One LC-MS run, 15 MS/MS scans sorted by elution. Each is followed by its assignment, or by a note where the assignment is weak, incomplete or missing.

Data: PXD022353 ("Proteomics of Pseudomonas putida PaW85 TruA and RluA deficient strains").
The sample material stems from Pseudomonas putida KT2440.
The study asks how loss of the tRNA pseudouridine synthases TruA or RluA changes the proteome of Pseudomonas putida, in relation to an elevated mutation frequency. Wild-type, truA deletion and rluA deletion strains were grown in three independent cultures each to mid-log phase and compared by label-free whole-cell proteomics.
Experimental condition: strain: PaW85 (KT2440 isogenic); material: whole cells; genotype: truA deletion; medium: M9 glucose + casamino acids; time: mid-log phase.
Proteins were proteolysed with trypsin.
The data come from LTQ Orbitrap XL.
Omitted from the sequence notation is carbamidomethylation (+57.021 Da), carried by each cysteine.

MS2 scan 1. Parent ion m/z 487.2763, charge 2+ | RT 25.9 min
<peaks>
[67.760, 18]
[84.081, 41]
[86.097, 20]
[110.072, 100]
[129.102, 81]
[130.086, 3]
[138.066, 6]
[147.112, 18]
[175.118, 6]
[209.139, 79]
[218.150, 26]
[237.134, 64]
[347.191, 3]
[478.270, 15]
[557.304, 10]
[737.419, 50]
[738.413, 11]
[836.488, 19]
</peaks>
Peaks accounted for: y_1 at 147.112 | y_2 at 218.150 | y_3 at 347.191 | y_6 at 737.419 | y_7 at 836.488 | b_2 at 237.134 | y_1-H2O at 129.102 | y_1-NH3 at 130.086 | a_2 at 209.139 | precursor-H2O²⁺ at 478.270 | immonium K-NH3 at 84.081 | immonium H at 110.072
Call: HVVYKEAK 99%
Calculated monoisotopic mass: 972.5393 Da | Explained intensity: 88% | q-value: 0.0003

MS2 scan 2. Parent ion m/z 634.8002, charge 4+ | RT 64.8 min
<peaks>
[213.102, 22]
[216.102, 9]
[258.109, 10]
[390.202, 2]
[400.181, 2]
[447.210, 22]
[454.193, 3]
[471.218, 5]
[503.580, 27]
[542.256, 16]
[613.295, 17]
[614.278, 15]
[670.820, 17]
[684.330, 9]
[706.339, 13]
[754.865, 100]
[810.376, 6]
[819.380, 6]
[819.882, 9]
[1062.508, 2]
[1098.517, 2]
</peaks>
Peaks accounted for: y_4 at 447.210 | y_10 at 1098.517 | y_11²⁺ at 614.278 | y_12²⁺ at 670.820 | y_13²⁺ at 706.339 | y_14²⁺ at 754.865 | y_14³⁺ at 503.580 | y_15²⁺ at 819.380 | b_4 at 400.181 | b_5 at 471.218 | b_6 at 542.256 | b_7 at 613.295 | b_8 at 684.330 | y_15-H2O²⁺ at 810.376 | b_5-NH3 at 454.193 | internal QE at 258.109 | y_15²⁺ isotope at 819.882
Call: AAQEAAAASQEPALEAADEHKPHHG 99%
Calculated monoisotopic mass: 2535.1738 Da | Explained intensity: 89% | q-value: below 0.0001

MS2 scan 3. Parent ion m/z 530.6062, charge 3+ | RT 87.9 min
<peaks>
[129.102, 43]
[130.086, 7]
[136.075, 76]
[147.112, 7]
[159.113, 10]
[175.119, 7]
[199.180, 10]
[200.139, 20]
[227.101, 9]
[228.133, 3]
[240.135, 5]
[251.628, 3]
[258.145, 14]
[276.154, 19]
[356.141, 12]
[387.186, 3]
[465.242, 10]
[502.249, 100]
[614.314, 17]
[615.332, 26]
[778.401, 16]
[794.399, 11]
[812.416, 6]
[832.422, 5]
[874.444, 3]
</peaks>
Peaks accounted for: y_1 at 147.112 | y_2 at 276.154 | y_4 at 502.249 | y_4²⁺ at 251.628 | y_5 at 615.332 | y_6 at 778.401 | b_2 at 228.133 | b_5 at 614.314 | b_7 at 812.416 | y_1-H2O at 129.102 | y_1-NH3 at 130.086 | y_2-H2O at 258.145 | y_3-H2O at 387.186 | b_7-H2O at 794.399 | a_2 at 200.139 | internal EP at 227.101 | internal EEP at 356.141 | immonium Y at 136.075
Call: NLKEEPTYLPEEK 70% or NLKEEPTYIPEEK 25%
Leucine and isoleucine cannot be told apart here.

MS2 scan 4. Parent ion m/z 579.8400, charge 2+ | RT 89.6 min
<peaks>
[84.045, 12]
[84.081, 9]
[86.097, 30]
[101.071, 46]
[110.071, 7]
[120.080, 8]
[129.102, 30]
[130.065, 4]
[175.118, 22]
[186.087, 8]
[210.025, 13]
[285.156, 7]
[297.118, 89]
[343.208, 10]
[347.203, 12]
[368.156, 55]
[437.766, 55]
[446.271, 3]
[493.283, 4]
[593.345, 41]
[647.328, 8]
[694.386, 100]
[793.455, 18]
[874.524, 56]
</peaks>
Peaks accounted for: y_1 at 175.118 | y_3 at 343.208 | y_5 at 593.345 | y_8 at 874.524 | y_8²⁺ at 437.766 | b_3 at 285.156 | y_9-NH3²⁺ at 493.283 | a_2 at 129.102 | internal GQ at 186.087 | immonium Q-NH3 at 84.045 | immonium L/I at 86.097 | immonium Q at 101.071 | immonium H at 110.071
Call: VGQPALHLPAR 90%
Calculated monoisotopic mass: 1157.6669 Da | Explained intensity: 51% | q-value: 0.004

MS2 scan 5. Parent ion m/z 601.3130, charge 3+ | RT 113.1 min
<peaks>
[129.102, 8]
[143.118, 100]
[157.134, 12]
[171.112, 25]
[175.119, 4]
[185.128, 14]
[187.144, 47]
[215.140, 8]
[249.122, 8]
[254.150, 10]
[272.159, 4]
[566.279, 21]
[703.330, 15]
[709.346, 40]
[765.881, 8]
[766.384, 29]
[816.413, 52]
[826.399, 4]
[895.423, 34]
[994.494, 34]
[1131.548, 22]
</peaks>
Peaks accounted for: y_1 at 175.119 | y_6 at 766.384 | y_7 at 895.423 | y_8 at 994.494 | y_9 at 1131.548 | y_9²⁺ at 566.279 | y_12²⁺ at 709.346 | y_13²⁺ at 765.881 | y_14²⁺ at 816.413 | b_2 at 171.112 | b_3 at 272.159 | b_3-H2O at 254.150 | a_2 at 143.118 | internal IT-CO at 187.144 | internal IT at 215.140
Call: GITINTAHVEYNSNIR 99%
Calculated monoisotopic mass: 1800.9119 Da | Explained intensity: 88% | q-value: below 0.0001

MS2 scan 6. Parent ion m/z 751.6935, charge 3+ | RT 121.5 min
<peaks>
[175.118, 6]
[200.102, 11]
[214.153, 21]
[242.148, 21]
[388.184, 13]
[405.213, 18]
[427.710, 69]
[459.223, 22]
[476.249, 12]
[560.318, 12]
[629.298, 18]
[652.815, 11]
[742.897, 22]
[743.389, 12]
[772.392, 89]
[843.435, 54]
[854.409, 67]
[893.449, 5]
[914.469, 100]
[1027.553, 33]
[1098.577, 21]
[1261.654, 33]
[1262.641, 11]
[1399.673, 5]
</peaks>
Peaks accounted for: y_1 at 175.118 | y_5 at 629.298 | y_7 at 854.409 | y_7²⁺ at 427.710 | b_2 at 200.102 | b_8 at 893.449 | b_12 at 1399.673
Call: AQNVIHTEPFFDPQTHTDR 90%
Calculated monoisotopic mass: 2252.0610 Da | Explained intensity: 26% | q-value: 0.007

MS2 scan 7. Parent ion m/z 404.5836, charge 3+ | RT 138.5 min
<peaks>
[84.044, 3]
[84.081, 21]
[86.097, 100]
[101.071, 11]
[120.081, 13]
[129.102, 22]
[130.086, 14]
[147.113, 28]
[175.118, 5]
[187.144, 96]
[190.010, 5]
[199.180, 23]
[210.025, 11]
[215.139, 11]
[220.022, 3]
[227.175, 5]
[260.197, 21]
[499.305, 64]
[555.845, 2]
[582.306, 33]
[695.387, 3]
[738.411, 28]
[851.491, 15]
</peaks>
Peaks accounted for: y_1 at 147.113 | y_2 at 260.197 | y_8²⁺ at 499.305 | y_9²⁺ at 555.845 | b_2 at 215.139 | y_1-H2O at 129.102 | y_1-NH3 at 130.086 | a_2 at 187.144 | internal LL-CO at 199.180 | internal LL at 227.175 | immonium E-H2O at 84.044 | immonium K-NH3 at 84.081 | immonium L/I at 86.097
Call: TLLERIPELK 90%
Calculated monoisotopic mass: 1210.7285 Da | Explained intensity: 77% | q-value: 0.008

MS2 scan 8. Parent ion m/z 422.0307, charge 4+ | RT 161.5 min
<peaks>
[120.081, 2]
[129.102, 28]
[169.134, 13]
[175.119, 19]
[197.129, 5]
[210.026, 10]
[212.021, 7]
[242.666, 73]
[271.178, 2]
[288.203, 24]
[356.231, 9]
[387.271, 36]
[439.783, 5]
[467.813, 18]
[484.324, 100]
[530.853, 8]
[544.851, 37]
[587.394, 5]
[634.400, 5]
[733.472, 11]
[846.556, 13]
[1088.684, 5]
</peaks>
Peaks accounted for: y_1 at 175.119 | y_2 at 288.203 | y_3 at 387.271 | y_4 at 484.324 | y_4²⁺ at 242.666 | b_4 at 356.231 | b_9²⁺ at 467.813 | b_11 at 1088.684 | b_11²⁺ at 544.851 | y_2-NH3 at 271.178 | internal PV-CO at 169.134 | internal PV at 197.129
Call: GGKLVLRPLPGLPVIR 90%
Calculated monoisotopic mass: 1684.0876 Da | Explained intensity: 78% | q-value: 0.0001

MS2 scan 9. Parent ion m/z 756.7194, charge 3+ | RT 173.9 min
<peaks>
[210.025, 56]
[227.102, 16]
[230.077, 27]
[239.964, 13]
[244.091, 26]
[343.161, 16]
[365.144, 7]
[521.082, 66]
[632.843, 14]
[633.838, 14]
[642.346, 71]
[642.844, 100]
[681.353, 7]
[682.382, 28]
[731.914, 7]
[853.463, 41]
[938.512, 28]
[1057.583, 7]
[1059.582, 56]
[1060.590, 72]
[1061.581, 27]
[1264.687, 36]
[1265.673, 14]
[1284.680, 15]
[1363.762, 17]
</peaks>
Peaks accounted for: y_7 at 681.353 | y_13 at 1264.687 | y_13²⁺ at 632.843 | y_14 at 1363.762 | y_14²⁺ at 682.382 | y_15²⁺ at 731.914 | y_17²⁺ at 853.463 | y_19²⁺ at 938.512 | b_3 at 230.077 | internal GAD at 244.091 | internal DQV at 343.161
Call: GGDYGIDQVVGADIVKGYGGTVK 90%
Calculated monoisotopic mass: 2267.1434 Da | Explained intensity: 32% | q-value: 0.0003

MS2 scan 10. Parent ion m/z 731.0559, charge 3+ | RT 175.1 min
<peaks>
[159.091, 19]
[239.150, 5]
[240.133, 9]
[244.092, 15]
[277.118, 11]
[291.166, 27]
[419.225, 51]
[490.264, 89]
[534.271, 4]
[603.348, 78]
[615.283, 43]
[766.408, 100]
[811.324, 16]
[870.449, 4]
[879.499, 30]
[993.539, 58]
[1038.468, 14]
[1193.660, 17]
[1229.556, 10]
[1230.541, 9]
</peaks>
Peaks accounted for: y_3 at 291.166 | y_5 at 419.225 | y_6 at 490.264 | y_7 at 603.348 | y_8 at 766.408 | y_9 at 879.499 | y_10 at 993.539 | y_12 at 1193.660 | b_7 at 870.449 | b_2-H2O at 239.150 | b_2-NH3 at 240.133 | b_9-H2O²⁺ at 534.271 | internal DQ at 244.092 | immonium W at 159.091
Call: QKWIDQAQSLNLYIAGASGK 90%
Calculated monoisotopic mass: 2190.1433 Da | Explained intensity: 83% | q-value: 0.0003

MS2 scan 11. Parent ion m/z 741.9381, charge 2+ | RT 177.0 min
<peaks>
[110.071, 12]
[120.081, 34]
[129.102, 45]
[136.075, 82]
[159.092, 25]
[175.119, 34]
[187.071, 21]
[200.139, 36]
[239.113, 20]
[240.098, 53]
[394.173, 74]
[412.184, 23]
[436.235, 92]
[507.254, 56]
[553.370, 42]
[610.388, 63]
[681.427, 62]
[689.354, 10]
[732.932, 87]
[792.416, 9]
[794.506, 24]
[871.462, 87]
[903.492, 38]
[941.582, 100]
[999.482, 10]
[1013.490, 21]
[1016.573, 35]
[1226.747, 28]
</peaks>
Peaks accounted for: y_5 at 553.370 | y_6 at 610.388 | y_7 at 681.427 | y_8 at 794.506 | y_9 at 941.582 | y_12 at 1226.747 | b_6 at 689.354 | y_1-H2O at 129.102 | b_2-H2O at 239.113 | b_2-NH3 at 240.098 | b_4-NH3 at 412.184 | precursor-H2O²⁺ at 732.932 | immonium F at 120.081
Call: QQATIFLAGPPLVK 90%
Calculated monoisotopic mass: 1481.8606 Da | Explained intensity: 48% | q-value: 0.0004

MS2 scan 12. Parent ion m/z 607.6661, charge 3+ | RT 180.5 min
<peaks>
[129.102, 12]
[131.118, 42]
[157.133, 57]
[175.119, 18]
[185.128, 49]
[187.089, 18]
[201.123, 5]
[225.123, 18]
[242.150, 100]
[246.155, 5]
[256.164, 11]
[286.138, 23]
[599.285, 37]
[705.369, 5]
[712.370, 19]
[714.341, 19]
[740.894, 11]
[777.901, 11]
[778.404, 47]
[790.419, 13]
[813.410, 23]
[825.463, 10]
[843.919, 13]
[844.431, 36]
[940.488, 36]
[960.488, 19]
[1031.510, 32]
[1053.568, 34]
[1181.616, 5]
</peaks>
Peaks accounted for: y_1 at 175.119 | y_2 at 246.155 | y_5 at 599.285 | y_6 at 712.370 | y_7 at 825.463 | y_8 at 940.488 | y_9 at 1053.568 | y_10 at 1181.616 | y_12²⁺ at 705.369 | y_13²⁺ at 740.894 | y_14²⁺ at 790.419 | b_2 at 242.150 | b_2-NH3 at 225.123 | internal IS at 201.123 | internal VAD at 286.138
Call: LQVADLQLDLISHEAR 99%
Calculated monoisotopic mass: 1819.9792 Da | Explained intensity: 47% | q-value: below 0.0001

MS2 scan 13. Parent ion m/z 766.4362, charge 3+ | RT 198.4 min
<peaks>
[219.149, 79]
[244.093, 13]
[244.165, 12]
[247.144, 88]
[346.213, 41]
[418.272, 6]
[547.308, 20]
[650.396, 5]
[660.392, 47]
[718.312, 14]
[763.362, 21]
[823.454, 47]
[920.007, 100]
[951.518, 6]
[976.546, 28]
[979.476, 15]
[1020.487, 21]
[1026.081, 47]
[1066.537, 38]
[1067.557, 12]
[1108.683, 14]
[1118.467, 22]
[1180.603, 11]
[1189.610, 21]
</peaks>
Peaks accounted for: y_2 at 244.165 | y_9 at 979.476 | y_11 at 1189.610 | y_17²⁺ at 920.007 | y_18²⁺ at 976.546 | y_19²⁺ at 1026.081 | b_2 at 247.144 | b_3 at 346.213 | b_10 at 1108.683 | a_2 at 219.149 | internal PTRVPV at 650.396
Call: FVVLPTRVPVPLSTEMLSSPK 90%
Calculated monoisotopic mass: 2296.2865 Da | Explained intensity: 62% | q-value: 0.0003

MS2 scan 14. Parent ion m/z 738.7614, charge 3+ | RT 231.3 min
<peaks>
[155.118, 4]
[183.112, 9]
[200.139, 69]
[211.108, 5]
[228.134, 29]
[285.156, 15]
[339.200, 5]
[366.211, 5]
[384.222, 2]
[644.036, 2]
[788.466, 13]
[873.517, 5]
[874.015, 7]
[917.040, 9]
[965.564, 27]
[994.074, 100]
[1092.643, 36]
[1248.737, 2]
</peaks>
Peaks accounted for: y_14²⁺ at 788.466 | y_16²⁺ at 873.517 | y_17²⁺ at 917.040 | y_18²⁺ at 965.564 | y_19²⁺ at 994.074 | b_2 at 228.134 | b_3 at 285.156 | b_2-NH3 at 211.108 | a_2 at 200.139 | y_16²⁺ isotope at 874.015
Call: NIGPSGLVVVIVREDLLGHAR 45% or NIGPSGLVVVIVREDLIGHAR 45%
Leucine and isoleucine cannot be told apart here.

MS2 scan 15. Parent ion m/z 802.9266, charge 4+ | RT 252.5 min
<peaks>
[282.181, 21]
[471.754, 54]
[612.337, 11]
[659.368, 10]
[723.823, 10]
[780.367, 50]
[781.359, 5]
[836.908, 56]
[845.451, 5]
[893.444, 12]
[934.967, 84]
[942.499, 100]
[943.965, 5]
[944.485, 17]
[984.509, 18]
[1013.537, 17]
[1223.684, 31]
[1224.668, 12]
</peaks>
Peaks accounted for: y_7 at 659.368 | y_8 at 845.451 | y_9 at 942.499 | y_9²⁺ at 471.754 | y_10 at 1013.537 | y_12 at 1223.684 | y_12²⁺ at 612.337 | b_13²⁺ at 723.823 | b_14²⁺ at 780.367 | b_15²⁺ at 836.908 | b_16²⁺ at 893.444 | b_17²⁺ at 943.965 | b_17-H2O²⁺ at 934.967 | b_18-H2O²⁺ at 984.509 | internal PLA at 282.181
Call: MAPHPLFDVEGHDLIITVPLAPWEAALGAK 90%
Calculated monoisotopic mass: 3207.6791 Da | Explained intensity: 94% | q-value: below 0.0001